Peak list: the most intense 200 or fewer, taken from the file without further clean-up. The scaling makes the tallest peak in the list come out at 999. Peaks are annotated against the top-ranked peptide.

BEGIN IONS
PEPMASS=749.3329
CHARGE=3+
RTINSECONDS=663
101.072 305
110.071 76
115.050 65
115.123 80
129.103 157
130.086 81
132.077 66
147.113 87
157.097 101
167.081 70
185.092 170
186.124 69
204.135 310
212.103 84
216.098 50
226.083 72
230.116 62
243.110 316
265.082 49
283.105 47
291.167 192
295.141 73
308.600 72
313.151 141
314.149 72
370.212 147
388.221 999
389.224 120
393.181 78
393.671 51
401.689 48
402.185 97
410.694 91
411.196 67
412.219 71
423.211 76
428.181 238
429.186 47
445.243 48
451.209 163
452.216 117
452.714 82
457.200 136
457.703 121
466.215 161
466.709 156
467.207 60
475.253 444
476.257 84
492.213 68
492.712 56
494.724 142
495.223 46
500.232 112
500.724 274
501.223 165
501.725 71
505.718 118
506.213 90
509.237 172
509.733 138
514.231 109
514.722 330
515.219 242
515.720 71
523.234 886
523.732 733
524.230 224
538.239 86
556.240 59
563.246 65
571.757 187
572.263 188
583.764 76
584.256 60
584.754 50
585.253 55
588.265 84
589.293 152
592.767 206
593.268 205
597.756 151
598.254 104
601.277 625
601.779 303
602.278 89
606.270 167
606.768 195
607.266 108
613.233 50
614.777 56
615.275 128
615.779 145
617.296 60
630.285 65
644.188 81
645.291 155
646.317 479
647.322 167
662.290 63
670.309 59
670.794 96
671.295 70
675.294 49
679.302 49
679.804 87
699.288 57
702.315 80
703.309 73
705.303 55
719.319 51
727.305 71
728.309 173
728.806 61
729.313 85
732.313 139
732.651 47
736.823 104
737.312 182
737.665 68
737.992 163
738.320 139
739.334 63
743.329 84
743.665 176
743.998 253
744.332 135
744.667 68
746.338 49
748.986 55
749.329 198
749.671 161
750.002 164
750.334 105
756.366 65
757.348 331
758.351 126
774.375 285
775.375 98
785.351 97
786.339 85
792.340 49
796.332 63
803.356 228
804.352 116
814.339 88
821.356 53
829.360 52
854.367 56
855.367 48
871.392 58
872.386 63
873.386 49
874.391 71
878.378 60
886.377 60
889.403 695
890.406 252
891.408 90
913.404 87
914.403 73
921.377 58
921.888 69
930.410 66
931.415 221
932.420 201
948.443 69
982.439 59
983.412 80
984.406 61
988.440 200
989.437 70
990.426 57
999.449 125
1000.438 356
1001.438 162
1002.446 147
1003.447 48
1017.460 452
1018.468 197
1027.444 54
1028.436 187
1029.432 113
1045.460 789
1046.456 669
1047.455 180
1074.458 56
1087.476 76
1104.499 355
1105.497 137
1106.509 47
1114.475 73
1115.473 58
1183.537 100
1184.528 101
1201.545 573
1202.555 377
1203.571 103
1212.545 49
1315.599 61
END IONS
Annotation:
- 147.113: y1+
- 204.135: y2+
- 291.167: y3+
- 388.221: y4+
- 475.253: y5+
- 589.293: y6+
- 646.317: y7+
- 774.375: y8+
- 889.403: y9+
- 1017.460: y10+
- 509.237: y10++
- 1104.499: y11+
- 1201.545: y12+
- 601.277: y12++
- 1315.599: y13+
- 115.050: b2+
- 243.110: b3+
- 314.149: b4+
- 451.209: b5+
- 645.291: b6+
- 702.315: b7+
- 803.356: b8+
- 402.185: b8++
- 931.415: b9+
- 466.215: b9++
- 1045.460: b10+
- 523.234: b10++
- 571.757: b11++
- 615.275: b12++
- 679.302: b13++
- 736.823: b14++
- 829.360: b16++
- 886.377: b17++
- 129.103: y1-H2O+
- 130.086: y1-NH3+
- 186.124: y2-H2O+
- 370.212: y4-H2O+
- 572.263: y6-NH3+
- 756.366: y8-H2O+
- 757.348: y8-NH3+
- 871.392: y9-H2O+
- 872.386: y9-NH3+
- 999.449: y10-H2O+
- 1000.438: y10-NH3+
- 500.232: y10-H2O++
- 500.724: y10-NH3++
- 1087.476: y11-NH3+
- 1183.537: y12-H2O+
- 1184.528: y12-NH3+
- 592.767: y12-NH3++
- 226.083: b3-NH3+
- 785.351: b8-H2O+
- 786.339: b8-NH3+
- 393.181: b8-H2O++
- 393.671: b8-NH3++
- 913.404: b9-H2O+
- 457.200: b9-H2O++
- 1027.444: b10-H2O+
- 1028.436: b10-NH3+
- 514.231: b10-H2O++
- 514.722: b10-NH3++
- 563.246: b11-NH3++
- 606.270: b12-H2O++
- 606.768: b12-NH3++
- 670.309: b13-H2O++
- 670.794: b13-NH3++
- 728.309: b14-NH3++
- 792.340: b15-NH3++
- 921.377: b18-NH3++
- 423.211: a5+
- 617.296: a6+
- 743.329: precursor-H2O+++
- 743.665: precursor-NH3+++
- 157.097: int(PS-CO)
- 167.081: int(PS-H2O)
- 185.092: int(PS)
- 212.103: int(NP)
- 216.098: int(SQ)
- 230.116: int(TQ)
- 295.141: int(PSQ-H2O)
- 313.151: int(PSQ)
- 428.181: int(PSQD)
- 556.240: int(PSQDQ)
- 101.072: Q immonium
- 110.071: H immonium
- 389.224: y4+ isotope
- 429.186: int(PSQD) isotope
- 457.703: b9-H2O++ isotope
- 476.257: y5+ isotope
- 501.223: y10-NH3++ isotope
- 501.725: y10-NH3++ 2nd isotope
- 515.219: b10-NH3++ isotope
- 515.720: b10-NH3++ 2nd isotope
- 523.732: b10++ isotope
- 524.230: b10++ 2nd isotope
- 593.268: y12-NH3++ isotope
- 601.779: y12++ isotope
- 602.278: y12++ 2nd isotope
- 607.266: b12-NH3++ isotope
- 615.779: b12++ isotope
- 647.322: y7+ isotope
- 671.295: b13-NH3++ isotope
- 728.806: b14-NH3++ isotope
- 729.313: b14-NH3++ 2nd isotope
- 743.998: precursor-NH3+++ isotope
- 744.332: precursor-NH3+++ 2nd isotope
- 744.667: precursor-NH3+++ 3rd isotope
- 758.351: y8-NH3+ isotope
- 775.375: y8+ isotope
- 873.386: y9-NH3+ isotope
- 890.406: y9+ isotope
- 891.408: y9+ 2nd isotope
- 914.403: b9-H2O+ isotope
- 932.420: b9+ isotope
- 1001.438: y10-NH3+ isotope
- 1002.446: y10-NH3+ 2nd isotope
- 1003.447: y10-NH3+ 3rd isotope
- 1018.468: y10+ isotope
- 1029.432: b10-NH3+ isotope
- 1046.456: b10+ isotope
- 1047.455: b10+ 2nd isotope
- 1105.497: y11+ isotope
- 1106.509: y11+ 2nd isotope
- 1202.555: y12+ isotope
Peptide call: GGQAHH(cam)GTQNPSQDQGNSPSGK (prob. 60%) or GGQAH(cam)HGTQNPSQDQGNSPSGK (prob. 10%)
These differ only in where the modification sits.
Precursor neutral mass: 2244.977 Da

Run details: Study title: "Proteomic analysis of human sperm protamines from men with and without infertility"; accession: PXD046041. Material from Homo sapiens was analysed. The study assesses protamine isoforms and post-translational modifications in human sperm to find how they differ in infertile men with reduced sperm motility or low sperm count. Sperm from fertile normozoospermic men, infertile asthenozoospermic men and infertile oligoasthenoteratozoospermic men were analysed by top-down and bottom-up LC-MS. These bottom-up runs digest gel-isolated protamine bands with trypsin, chymotrypsin or elastase. Recorded for this sample: material: sperm; extract: acid-extracted protamines, gel bands of protamine 1 and 2. Digest: trypsin. MS/MS acquired on Orbitrap Fusion Lumos.